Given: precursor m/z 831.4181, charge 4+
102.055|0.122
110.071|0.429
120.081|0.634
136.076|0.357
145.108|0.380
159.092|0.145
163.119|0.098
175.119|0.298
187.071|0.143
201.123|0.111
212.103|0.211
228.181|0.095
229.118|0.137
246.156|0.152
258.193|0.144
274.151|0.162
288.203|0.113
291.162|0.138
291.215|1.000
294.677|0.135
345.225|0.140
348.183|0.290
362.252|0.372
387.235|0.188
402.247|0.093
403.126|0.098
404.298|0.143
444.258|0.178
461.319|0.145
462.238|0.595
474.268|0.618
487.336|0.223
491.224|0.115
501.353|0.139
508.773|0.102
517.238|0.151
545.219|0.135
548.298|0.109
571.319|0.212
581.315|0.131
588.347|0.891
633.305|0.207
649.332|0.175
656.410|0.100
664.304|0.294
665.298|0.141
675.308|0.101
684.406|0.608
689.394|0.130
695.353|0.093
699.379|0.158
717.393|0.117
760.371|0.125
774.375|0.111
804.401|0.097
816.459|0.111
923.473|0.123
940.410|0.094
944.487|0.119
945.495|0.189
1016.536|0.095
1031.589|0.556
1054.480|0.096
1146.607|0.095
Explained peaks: y1 (291.215), y2 (362.252), y4 (588.347), y4(2+) (294.677), y5 (717.393), y6 (816.459), y7 (945.495), b2 (345.225), b3 (474.268), b4 (571.319), b5 (684.406), y5-18 (699.379), a5 (656.410), int(PSSGTD) (545.219), Imm-E (102.055), Imm-F (120.081), whole tag (145.108)
Best hit: (itraq4)-SLEPLPSSGTDFGALGEEAEFVEVEPEAK(itraq4) (90%)
Modifications: an iTRAQ 4-plex tag on the N-terminus and an iTRAQ 4-plex tag on K29 | Formula: C142[13C]6H228N32[15N]2O52 | Precursor mass error: +1.5 ppm | Bonds covered: 10 of 28 | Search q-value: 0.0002 | Species: Mus musculus | Residues the ladder does not order: S1-L2, P6-V22, P26-E27

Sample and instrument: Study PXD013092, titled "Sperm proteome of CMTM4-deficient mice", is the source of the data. Sampled organism(s): Mus musculus. Recorded for this sample: material: sperm; itraq mix: Cmtm4 knockout and wild type. enzyme=trypsin. Source instrument: Q Exactive.